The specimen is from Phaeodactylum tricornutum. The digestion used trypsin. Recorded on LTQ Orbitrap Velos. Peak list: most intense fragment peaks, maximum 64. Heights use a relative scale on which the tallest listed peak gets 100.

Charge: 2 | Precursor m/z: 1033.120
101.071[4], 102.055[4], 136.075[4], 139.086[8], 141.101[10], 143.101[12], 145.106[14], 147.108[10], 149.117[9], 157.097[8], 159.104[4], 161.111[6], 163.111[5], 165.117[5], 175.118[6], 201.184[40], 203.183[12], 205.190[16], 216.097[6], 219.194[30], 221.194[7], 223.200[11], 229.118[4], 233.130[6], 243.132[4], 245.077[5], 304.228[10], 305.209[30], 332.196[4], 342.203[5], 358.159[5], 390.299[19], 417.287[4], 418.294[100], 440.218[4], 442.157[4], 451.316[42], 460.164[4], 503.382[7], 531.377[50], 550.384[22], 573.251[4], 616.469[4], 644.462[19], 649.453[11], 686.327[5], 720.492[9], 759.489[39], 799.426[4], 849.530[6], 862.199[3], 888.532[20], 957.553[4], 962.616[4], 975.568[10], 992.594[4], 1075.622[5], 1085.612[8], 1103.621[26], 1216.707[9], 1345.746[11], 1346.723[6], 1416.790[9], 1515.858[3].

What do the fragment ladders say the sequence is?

Taking the precursor at m/z 1033.120 with its charge of 2+, we get a neutral mass of 2064.225 Da.

Starting from water plus a proton (19.018), the y series reads from the C-terminus:
y1 451.316: +432.298 = K(+304.21)
y2 550.384: +99.068 = V
y3 649.453: +99.069 = V
y4 720.492: +71.039 = A
y5 849.530: +129.038 = E
y6 962.616: +113.086 = L/I
Intact peptide (MH+) less the final y ion: 1102.62 = a gap, left open

b-ion series, N-terminus onward, starting at 1.007 (a proton):
b1 418.294: +417.287 = L/I with the terminal +304.21
b2 531.377: +113.083 = L/I
b3 644.462: +113.085 = L/I
b4 759.489: +115.027 = D
b5 888.532: +129.043 = E
b6 975.568: +87.036 = S
b7 1103.621: +128.053 = Q
b8 1216.707: +113.086 = L/I
b9 1345.746: +129.039 = E
b10 1416.790: +71.044 = A
b11 1515.858: +99.068 = V
Between the last b ion and the whole peptide (MH+ - H2O): 531.36 = a gap (could be K(+304.21) + V, in either order)

The sequence assigned to this spectrum is [iTRAQ8plex]-ILLDESQIEAVVK[iTRAQ8plex], and its computed mass is 2064.229 Da. The masses do not tell L from I, so that choice is not read from the ladders.

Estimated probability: 0.99
Peak labels:
m/z 451.316: y1 +K[iTRAQ8plex]
m/z 550.384: y2 +V
m/z 649.453: y3 +V
m/z 720.492: y4 +A
m/z 849.530: y5 +E
m/z 962.616: y6 +I
m/z 418.294: b1 +[iTRAQ8plex]-I
m/z 531.377: b2 +L
m/z 644.462: b3 +L
m/z 759.489: b4 +D
m/z 888.532: b5 +E
m/z 975.568: b6 +S
m/z 1103.621: b7 +Q
m/z 1216.707: b8 +I
m/z 1345.746: b9 +E
m/z 1416.790: b10 +A
m/z 1515.858: b11 +V
m/z 957.553: b6-H2O
m/z 1085.612: b7-H2O
m/z 390.299: a1
m/z 503.382: a2
m/z 616.469: a3
m/z 1075.622: a7
m/z 216.097: int(SQ)
m/z 229.118: int(LD)
m/z 243.132: int(IE)
m/z 245.077: int(DE)
m/z 342.203: int(LLD)
m/z 358.159: int(LDE)
m/z 460.164: int(DESQ)
m/z 101.071: Q immonium
m/z 102.055: E immonium
m/z 305.209: tag ion